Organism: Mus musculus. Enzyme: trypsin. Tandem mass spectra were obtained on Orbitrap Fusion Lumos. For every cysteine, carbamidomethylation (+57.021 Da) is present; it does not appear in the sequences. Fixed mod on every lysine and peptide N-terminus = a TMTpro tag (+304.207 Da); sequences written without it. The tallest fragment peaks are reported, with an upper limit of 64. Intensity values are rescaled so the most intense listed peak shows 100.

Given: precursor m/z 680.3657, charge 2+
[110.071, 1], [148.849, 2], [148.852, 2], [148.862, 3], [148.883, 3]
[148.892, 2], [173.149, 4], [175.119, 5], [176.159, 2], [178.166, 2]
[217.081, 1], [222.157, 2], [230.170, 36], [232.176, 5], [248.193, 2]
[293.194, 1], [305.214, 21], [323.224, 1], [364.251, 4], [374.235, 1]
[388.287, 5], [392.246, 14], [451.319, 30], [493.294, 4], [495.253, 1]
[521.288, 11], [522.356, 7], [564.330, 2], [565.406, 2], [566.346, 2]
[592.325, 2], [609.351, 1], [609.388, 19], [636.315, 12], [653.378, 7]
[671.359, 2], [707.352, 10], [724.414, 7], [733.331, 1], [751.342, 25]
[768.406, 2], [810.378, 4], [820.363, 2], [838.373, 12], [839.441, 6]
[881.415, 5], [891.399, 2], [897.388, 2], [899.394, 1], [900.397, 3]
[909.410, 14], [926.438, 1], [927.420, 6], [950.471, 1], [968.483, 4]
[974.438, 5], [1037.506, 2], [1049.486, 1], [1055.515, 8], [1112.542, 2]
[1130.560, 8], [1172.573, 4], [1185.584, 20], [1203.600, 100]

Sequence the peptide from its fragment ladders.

The precursor sits at m/z 680.3657 with charge 2+, so the neutral mass is 1358.717 Da.

y-ion ladder, read starting at the C-terminus, from H2O plus a proton (19.018):
y1 451.319: +432.301 = K(+304.21)
y2 522.356: +71.037 = A
y3 609.388: +87.032 = S
y4 724.414: +115.026 = D
y5 839.441: +115.027 = D
y6 968.483: +129.042 = E
What remains between the final y ion and the whole peptide (MH+)? 391.24 = S with the terminal +304.21

Reading the b ions from the N-terminus, with a proton (1.007) as the start:
b1 392.246: +391.239 = S with the terminal +304.21
b2 521.288: +129.042 = E
b3 636.315: +115.027 = D
b4 751.342: +115.027 = D
b5 838.373: +87.031 = S
b6 909.410: +71.037 = A
Taking water and the last b ion from MH+ leaves 432.30 = K(+304.21)

The matching sequence is SEDDSAK, which has a calculated mass of 1358.717 Da.

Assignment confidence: very high, 99%
Peak annotations: 305.214: intact tag, 364.251: a1, 392.246: b1, 451.319: y1, 493.294: a2, 521.288: b2, 522.356: y2, 609.388: y3, 636.315: b3, 671.359: precursor-H2O++, 724.414: y4, 733.331: b4-H2O, 751.342: b4, 810.378: a5, 820.363: b5-H2O, 838.373: b5, 839.441: y5, 881.415: a6, 891.399: b6-H2O, 909.410: b6, 950.471: y6-H2O, 968.483: y6